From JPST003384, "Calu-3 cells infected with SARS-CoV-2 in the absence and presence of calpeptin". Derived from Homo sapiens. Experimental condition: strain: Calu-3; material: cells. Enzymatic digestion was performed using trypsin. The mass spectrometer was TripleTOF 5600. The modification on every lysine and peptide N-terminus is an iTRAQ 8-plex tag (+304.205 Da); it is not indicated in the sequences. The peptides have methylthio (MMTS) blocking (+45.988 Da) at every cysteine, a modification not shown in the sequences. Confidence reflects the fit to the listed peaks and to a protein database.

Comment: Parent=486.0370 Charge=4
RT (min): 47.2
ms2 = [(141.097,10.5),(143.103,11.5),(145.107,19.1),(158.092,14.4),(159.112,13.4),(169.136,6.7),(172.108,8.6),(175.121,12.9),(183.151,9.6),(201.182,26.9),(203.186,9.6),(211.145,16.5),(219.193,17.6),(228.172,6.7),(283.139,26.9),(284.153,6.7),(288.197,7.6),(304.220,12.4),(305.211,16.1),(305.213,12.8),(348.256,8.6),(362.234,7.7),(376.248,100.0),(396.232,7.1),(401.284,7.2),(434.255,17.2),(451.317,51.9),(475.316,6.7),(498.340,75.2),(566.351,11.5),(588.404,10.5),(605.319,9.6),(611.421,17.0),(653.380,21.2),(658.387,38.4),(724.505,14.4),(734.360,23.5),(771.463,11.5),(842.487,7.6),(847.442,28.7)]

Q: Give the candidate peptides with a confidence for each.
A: APGQLALFSVSDK
Estimated probability: 0.99

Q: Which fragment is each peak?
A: 283.139 internal-PGQ | 305.213 tag ion | 348.256 a1 | 376.248 b1 | 451.317 y1 | 566.351 y2 | 653.380 y3 | 658.387 b4 | 771.463 b5

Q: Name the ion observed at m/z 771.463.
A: m/z 771.463 is assigned as b5, that is, the first 5 residues (APGQL), charge 1+.

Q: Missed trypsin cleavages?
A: There are none.

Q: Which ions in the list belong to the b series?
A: b1, b4 and b5.